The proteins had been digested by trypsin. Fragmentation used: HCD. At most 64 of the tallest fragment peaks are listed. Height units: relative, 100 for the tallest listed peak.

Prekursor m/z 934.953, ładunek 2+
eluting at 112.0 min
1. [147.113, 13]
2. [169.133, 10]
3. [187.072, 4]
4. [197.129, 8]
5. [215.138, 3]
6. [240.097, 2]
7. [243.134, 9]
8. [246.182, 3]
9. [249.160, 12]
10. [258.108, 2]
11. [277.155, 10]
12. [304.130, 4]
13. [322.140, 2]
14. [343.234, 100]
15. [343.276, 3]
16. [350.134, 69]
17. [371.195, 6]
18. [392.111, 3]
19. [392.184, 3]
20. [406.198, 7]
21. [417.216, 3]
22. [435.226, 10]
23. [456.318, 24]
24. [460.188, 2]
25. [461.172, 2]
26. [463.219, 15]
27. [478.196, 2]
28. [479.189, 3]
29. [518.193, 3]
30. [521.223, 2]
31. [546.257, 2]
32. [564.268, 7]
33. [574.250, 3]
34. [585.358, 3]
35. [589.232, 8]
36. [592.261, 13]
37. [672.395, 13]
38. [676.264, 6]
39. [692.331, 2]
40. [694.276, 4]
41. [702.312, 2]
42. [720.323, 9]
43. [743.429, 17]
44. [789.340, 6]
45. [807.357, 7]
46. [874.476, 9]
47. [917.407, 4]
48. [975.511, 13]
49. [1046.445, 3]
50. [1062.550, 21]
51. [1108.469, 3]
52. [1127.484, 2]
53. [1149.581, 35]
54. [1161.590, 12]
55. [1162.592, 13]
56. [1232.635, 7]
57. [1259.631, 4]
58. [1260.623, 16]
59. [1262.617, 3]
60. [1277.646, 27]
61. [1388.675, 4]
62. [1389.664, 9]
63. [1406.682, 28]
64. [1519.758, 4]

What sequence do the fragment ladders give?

The precursor m/z of 934.953 at charge 2+ translates to a neutral mass of 1867.891 Da.

y fragments, read from the C-terminus, starting with one water and one proton (19.018):
y1 147.113: +128.095 = K
y2 246.182: +99.069 = V
y3 343.234: +97.052 = P
y4 456.318: +113.084 = L/I
y5 585.358: +129.040 = E
y6 672.395: +87.037 = S
y7 743.429: +71.034 = A
y8 874.476: +131.047 = M
y9 975.511: +101.035 = T
y10 1062.550: +87.039 = S
y11 1149.581: +87.031 = S
y12 1277.646: +128.065 = Q
y13 1406.682: +129.036 = E
y14 1519.758: +113.076 = L/I
The last y ion falls 349.14 short of MH+, which corresponds to possibly W + Y (order not shown)

b ions in order from the N-terminus, measured from a proton (1.007):
b ion 187.072: +186.065 = possibly W, or A + D, or E + G (order not shown)
b ion 350.134: +163.062 = Y
b ion 463.219: +113.085 = L/I
b ion 592.261: +129.042 = E
b ion 720.323: +128.062 = Q
b ion 807.357: +87.034 = S

The steps fix <gap 186.065>YLEQSSTMASELPVK, where a mass stands for residues that they leave open. Each L may be isoleucine.

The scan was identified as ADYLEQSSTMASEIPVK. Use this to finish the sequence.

186.065 Da is AD, whose residues add up to 186.064.
Its calculated mass is 1867.887 Da, and the precursor gives 1867.891.

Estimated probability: 0.99
Annotation: 147.113 is y1, 169.133 is int(PV-CO), 187.072 is b2, 197.129 is int(PV), 215.138 is int(LE-CO), 240.097 is int(EQ-H2O), 243.134 is int(LE), 246.182 is y2, 249.160 is int(YL-CO), 258.108 is int(EQ), 277.155 is int(YL), 304.130 is int(TMA), 322.140 is a3, 343.234 is y3, 350.134 is b3, 371.195 is int(LEQ), 392.184 is int(DYL), 406.198 is int(YLE), 435.226 is a4, 456.318 is y4, 463.219 is b4, 521.223 is int(DYLE), 564.268 is a5, 574.250 is b5-H2O, 585.358 is y5, 592.261 is b5, 672.395 is y6, 702.312 is b6-H2O, 720.323 is b6, 743.429 is y7, 789.340 is b7-H2O, 807.357 is b7, 874.476 is y8, 975.511 is y9, 1062.550 is y10, 1108.469 is b10-H2O, 1149.581 is y11, 1259.631 is y12-H2O, 1260.623 is y12-NH3, 1277.646 is y12, 1388.675 is y13-H2O, 1389.664 is y13-NH3, 1406.682 is y13, 1519.758 is y14